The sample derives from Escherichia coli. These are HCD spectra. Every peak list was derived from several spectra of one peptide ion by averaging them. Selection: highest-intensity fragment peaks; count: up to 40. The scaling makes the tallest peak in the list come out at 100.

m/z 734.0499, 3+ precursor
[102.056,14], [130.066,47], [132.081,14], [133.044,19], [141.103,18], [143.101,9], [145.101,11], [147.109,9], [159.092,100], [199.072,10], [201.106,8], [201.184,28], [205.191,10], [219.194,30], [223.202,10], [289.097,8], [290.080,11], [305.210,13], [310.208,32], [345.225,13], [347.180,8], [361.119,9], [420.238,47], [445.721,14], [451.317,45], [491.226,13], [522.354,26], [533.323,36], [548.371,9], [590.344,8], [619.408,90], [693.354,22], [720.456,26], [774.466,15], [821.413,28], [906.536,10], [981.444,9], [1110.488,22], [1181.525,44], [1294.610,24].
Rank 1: (+304.21)-DIC(+57.02)QC(+57.02)EALWTPAK(+304.21), 99%
Theoretical neutral mass: 2199.1278 Da | Protein: GMP synthase [glutamine-hydrolyzing] (guaA, P04079) | Protein positions: 200-212 | Protein's organism: Escherichia coli | Order not shown by the fragments: none
Annotated peaks: {"imm E": 102.056, "imm C(cam)": 133.044, "imm W": 159.092, "internal C(+57.02)Q": 289.097, "internal C(+57.02)E": 290.080, "whole tag": 305.210, "y3^2": 310.208, "internal C(+57.02)EA": 361.119, "b1": 420.238, "y1": 451.317, "y2": 522.354, "b2": 533.323, "y3": 619.408, "b3": 693.354, "y4": 720.456, "b4": 821.413, "y5": 906.536, "b5": 981.444, "b6": 1110.488, "b7": 1181.525, "b8": 1294.610}